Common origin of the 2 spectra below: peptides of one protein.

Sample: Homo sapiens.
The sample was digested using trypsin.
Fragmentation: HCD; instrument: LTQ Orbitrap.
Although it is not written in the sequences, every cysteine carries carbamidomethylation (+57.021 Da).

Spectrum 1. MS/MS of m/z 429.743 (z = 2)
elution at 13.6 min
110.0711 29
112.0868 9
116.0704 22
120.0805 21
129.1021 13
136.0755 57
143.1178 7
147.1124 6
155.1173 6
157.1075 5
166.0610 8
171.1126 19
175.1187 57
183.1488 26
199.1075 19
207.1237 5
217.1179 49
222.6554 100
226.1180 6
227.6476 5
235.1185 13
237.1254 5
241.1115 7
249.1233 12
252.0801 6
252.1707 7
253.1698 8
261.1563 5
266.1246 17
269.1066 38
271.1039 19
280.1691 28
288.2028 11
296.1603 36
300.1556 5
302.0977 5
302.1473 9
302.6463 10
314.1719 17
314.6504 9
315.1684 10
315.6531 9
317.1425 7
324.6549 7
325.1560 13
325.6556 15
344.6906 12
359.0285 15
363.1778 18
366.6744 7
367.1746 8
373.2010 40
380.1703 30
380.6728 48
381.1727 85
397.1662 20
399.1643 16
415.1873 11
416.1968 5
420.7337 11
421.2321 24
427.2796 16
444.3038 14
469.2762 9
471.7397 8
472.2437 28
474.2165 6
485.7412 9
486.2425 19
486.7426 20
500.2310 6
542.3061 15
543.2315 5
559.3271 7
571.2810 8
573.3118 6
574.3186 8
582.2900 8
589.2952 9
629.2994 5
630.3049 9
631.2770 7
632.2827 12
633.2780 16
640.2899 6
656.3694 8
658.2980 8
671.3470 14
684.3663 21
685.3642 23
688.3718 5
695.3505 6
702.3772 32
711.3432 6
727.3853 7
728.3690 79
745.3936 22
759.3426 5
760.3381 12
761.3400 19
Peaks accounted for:
R-NH3 immonium: 112.0868
a2: 143.1178
y1-H2O: 157.1075
b2: 171.1126
y1: 175.1187
y4^2: 280.1691
b3: 300.1556
internal GED: 302.0977
y5^2: 344.6906
y6^2: 373.2010
prec-H2O^2: 420.7337
prec-NH3^2: 421.2321
y3-NH3: 427.2796
y3: 444.3038
y4-NH3: 542.3061
y4: 559.3271
a6: 656.3694
y5-NH3: 671.3470
b6: 684.3663
y5: 688.3718
y6-H2O: 727.3853
y6-NH3: 728.3690
y6: 745.3936
Matches:
1. LGEDIRR, 0.95

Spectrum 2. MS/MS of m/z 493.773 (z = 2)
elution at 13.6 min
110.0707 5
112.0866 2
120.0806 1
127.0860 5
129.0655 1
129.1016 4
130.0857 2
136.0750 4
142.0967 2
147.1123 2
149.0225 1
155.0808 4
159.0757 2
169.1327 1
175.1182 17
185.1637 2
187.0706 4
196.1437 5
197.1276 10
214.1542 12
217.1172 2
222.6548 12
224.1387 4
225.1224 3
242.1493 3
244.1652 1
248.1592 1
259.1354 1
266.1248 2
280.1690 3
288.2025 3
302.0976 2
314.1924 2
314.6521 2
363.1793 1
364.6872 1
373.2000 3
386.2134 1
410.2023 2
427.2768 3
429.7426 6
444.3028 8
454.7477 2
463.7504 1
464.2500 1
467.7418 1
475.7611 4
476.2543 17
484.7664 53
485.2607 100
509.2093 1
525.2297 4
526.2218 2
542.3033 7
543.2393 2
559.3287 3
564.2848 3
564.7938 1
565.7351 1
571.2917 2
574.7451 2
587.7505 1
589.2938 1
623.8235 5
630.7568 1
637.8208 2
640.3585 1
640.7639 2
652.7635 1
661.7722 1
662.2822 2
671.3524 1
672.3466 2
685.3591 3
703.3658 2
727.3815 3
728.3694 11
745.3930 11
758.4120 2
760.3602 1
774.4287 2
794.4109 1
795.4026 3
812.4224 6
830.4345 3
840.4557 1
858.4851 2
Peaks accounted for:
R-NH3 immonium: 112.0866
internal GE-CO: 159.0757
y1: 175.1182
internal GE: 187.0706
a2: 214.1542
b2-H2O: 224.1387
b2-NH3: 225.1224
b2: 242.1493
y4^2: 280.1690
internal GED: 302.0976
y2-NH3: 314.1924
y6-NH3^2: 364.6872
y6^2: 373.2000
b4-H2O: 410.2023
y3-NH3: 427.2768
y7^2: 429.7426
y3: 444.3028
prec-H2O^2: 484.7664
prec-NH3^2: 485.2607
b5-H2O: 525.2297
y4-NH3: 542.3033
b5: 543.2393
y4: 559.3287
y6-H2O: 727.3815
y6-NH3: 728.3694
y6: 745.3930
b7-H2O: 794.4109
b7-NH3: 795.4026
b7: 812.4224
Matches:
1. QLGEDIRR, 0.95

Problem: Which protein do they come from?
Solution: Protein TFG (TFG, Q92734).

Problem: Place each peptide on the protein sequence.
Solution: QLGEDIRR (16-23), LGEDIRR (17-23).

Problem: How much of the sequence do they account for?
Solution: Sequence coverage is 2% (8 of 400 residues).